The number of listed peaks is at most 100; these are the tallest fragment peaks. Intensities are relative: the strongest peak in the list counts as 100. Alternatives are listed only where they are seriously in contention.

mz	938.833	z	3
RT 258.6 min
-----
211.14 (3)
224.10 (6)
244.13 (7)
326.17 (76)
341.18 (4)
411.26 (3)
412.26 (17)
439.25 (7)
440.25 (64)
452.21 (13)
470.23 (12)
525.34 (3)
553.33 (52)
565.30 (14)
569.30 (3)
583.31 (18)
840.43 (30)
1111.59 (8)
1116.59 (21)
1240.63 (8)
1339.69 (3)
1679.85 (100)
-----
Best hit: GSPIDLPVSGVIPGWVEGLQLMHVGEK [0.90]
Modified residues: none
Monoisotopic mass: 2813.4786 Da
Intensity explained: 99%
Bond coverage: 7 of 26
Species: Pseudomonas putida
Order not shown by the fragments: G1-D5, P7-I12, P13-W15, G18-M22, H23-K27
Peak identities: 569.30 y5 | 1111.59 y10 | 1240.63 y11 +E | 1339.69 y12 +V | 1679.85 y15 +PGW | 840.43 y15²⁺ | 1116.59 y21²⁺ | 470.23 b5 | 583.31 b6 +L | 224.10 b3-H2O | 452.21 b5-H2O | 565.30 b6-H2O | 211.14 internal PI | 244.13 internal VSG | 326.17 internal PID | 341.18 internal PVSG | 412.26 internal GLQL | 439.25 internal PIDL | 440.25 internal PVSGV | 553.33 internal PVSGVI

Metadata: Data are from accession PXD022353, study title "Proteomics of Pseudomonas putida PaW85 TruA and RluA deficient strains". The sample derives from Pseudomonas putida KT2440. Sample details: strain: PaW85 (KT2440 isogenic); material: whole cells; genotype: truA deletion; medium: M9 glucose + casamino acids; time: mid-log phase. Digest: trypsin. Measurements were performed with LTQ Orbitrap XL as the instrument.